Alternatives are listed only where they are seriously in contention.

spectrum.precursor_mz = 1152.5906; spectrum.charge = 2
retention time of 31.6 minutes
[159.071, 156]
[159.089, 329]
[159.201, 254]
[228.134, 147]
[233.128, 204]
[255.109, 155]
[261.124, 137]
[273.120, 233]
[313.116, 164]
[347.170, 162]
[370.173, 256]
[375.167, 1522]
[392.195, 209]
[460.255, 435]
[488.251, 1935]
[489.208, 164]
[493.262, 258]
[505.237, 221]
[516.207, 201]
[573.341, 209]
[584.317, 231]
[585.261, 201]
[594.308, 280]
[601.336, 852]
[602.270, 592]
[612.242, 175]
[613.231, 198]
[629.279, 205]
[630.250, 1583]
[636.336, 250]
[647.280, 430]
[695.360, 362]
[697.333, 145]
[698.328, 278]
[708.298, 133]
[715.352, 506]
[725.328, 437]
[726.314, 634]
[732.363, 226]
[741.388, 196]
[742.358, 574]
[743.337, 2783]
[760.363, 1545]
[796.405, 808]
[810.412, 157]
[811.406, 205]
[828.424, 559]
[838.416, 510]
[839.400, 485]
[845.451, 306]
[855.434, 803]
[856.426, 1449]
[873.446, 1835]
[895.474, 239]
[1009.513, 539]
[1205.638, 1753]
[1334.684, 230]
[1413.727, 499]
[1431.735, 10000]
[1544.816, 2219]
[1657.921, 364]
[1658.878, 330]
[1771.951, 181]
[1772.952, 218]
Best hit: GTNPYNIIPEPVNVTTTSGTTK [near certain]
PTMs: none; Elemental formula: C100H162N26O36; Precursor error: +0.9 ppm; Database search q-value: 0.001; Source protein: beta-N-acetylhexosaminidase (Amuc_1032, B2UQX3); Neutral mass: 2303.167 Da; Order not shown by the fragments: G1-N3, P11-V12, S18-K22
Matched peaks:
* 493.262 = y5
* 594.308 = y6
* 695.360 = y7
* 796.405 = y8
* 895.474 = y9
* 1009.513 = y10
* 1205.638 = y12
* 1334.684 = y13
* 1431.735 = y14
* 1544.816 = y15
* 1771.951 = y17
* 273.120 = b3
* 370.173 = b4
* 647.280 = b6
* 760.363 = b7
* 873.446 = b8
* 1413.727 = y14-H2O
* 255.109 = b3-H2O
* 516.207 = b5-NH3
* 630.250 = b6-NH3
* 742.358 = b7-H2O
* 743.337 = b7-NH3
* 855.434 = b8-H2O
* 856.426 = b8-NH3
* 732.363 = a7
* 845.451 = a8
* 228.134 = NI internal
* 233.128 = PY-CO internal
* 261.124 = PY internal
* 375.167 = NPY internal
* 488.251 = PYNI internal
* 489.208 = NPYN internal
* 601.336 = PYNII internal
* 636.336 = PEPVNV internal
* 1772.952 = y17 13C

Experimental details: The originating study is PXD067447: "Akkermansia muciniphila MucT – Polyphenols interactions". Species sampled: Akkermansia muciniphila ATCC BAA-835. Conditions of this sample: strain: MucT (ATCC BAA-835); material: cells; medium: basal medium; treatment: vehicle control; time: 21 h. The proteins were cleaved with trypsin. Fragmentation was carried out by HCD, with Orbitrap Exploris 480 as the instrument.